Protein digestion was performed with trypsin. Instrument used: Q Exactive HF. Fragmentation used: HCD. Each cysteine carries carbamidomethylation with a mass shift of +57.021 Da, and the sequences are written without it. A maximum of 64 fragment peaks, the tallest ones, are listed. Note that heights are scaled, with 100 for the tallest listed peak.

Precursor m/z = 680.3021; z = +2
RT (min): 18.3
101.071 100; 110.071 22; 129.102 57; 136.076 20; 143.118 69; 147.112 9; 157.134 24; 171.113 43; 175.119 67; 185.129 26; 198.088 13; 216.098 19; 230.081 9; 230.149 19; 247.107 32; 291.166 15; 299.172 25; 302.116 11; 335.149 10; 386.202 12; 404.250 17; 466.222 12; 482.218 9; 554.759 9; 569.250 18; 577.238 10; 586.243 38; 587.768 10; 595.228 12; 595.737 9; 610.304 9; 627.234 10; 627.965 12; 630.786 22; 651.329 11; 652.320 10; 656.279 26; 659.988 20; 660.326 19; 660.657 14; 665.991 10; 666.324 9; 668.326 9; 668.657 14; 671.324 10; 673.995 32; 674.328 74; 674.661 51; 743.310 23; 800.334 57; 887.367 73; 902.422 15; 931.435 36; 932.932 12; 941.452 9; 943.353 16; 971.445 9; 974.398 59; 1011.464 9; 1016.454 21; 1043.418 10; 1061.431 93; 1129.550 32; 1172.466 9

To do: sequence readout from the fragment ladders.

Precursor m/z 680.3021, charge 2+, neutral mass 1358.590 Da.

y series, read from the C-terminus, beginning at water plus a proton (19.018):
y1 175.119: +156.101 = R
y2 335.149: +160.030 = C(+57.02)
y3 482.218: +147.069 = F
y4 569.250: +87.032 = S
y5 656.279: +87.029 = S
y6 743.310: +87.031 = S
y7 800.334: +57.024 = G
y8 887.367: +87.033 = S
y9 974.398: +87.031 = S
y10 1061.431: +87.033 = S
The whole peptide (MH+) lies 298.17 above the last y ion, matching an open gap

b ladder as read from the N-terminus, with a proton (1.007) as the base:
b2 171.113: +170.106 = a gap that fits A + V, or G + L/I (order open)
b3 299.172: +128.059 = Q
b4 386.202: +87.030 = S

Combined: [170.106]QSSSGSSSFCR. These steps give only the mass of each gap.

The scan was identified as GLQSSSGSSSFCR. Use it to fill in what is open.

170.106 Da is GL, whose residues add up to 170.106.
Whole peptide: calculated 1358.588 Da, measured 1358.590.

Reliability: almost certain
Interpreted peaks:
mz,ion
175.119,y1
335.149,y2
482.218,y3
569.250,y4
656.279,y5
743.310,y6
800.334,y7
887.367,y8
974.398,y9
1061.431,y10
171.113,b2
299.172,b3
386.202,b4
1043.418,y10-H2O
1172.466,y11-NH3
586.243,y11-H2O++
143.118,a2
198.088,int. QS-H2O
216.098,int. QS
101.071,Q immonium